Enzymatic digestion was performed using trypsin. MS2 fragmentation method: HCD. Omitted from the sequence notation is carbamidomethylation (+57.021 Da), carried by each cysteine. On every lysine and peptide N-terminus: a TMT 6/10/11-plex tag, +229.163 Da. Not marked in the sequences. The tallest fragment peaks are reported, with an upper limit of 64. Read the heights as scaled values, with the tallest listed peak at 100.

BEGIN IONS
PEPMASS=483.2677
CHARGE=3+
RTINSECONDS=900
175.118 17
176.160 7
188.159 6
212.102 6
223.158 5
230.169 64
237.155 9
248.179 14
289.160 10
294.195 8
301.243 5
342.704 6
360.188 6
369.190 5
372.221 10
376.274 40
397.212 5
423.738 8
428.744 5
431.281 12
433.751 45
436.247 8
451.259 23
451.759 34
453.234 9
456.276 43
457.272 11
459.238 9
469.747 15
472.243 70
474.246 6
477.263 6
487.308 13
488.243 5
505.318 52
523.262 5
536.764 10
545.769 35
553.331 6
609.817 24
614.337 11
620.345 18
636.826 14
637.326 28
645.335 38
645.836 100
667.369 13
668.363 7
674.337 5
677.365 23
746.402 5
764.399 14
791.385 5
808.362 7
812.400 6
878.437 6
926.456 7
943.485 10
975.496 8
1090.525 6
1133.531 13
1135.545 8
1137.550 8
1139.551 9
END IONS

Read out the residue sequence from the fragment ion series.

Precursor: m/z 483.2677; charge: 3+; neutral mass: 1446.781 Da.

The y ladder begins at 19.018 (water plus a proton) and is read from the C-terminus:
y1 376.274: +357.256 = K(+229.16)
y2 505.318: +129.044 = E
y3 620.345: +115.027 = D
y4 677.365: +57.020 = G
y5 764.399: +87.034 = S
y6 878.437: +114.038 = N
y7 975.496: +97.059 = P
MH+ - last y ion: 472.29 = a gap (could be R + S, after taking off the terminal +229.16, in either order)

Together the steps give (472.29 Da)PNSGDEK, with each open stretch written as its mass.

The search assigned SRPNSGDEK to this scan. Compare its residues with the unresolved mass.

The gap of 472.29 is [+229.1629]-SR, calculated 472.296.
Peptide mass: 1446.783 Da (calculated).

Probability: 0.99
Fragment ions: 376.274: y1, 505.318: y2, 620.345: y3, 677.365: y4, 764.399: y5, 878.437: y6, 975.496: y7, 237.155: b2^2+, 342.704: b4^2+, 943.485: b7, 472.243: b7^2+, 536.764: b8^2+, 487.308: y2-H2O, 456.276: b2-NH3, 553.331: b3-NH3, 667.369: b4-NH3, 926.456: b7-NH3, 477.263: p-H2O^3+, 230.169: cleaved tag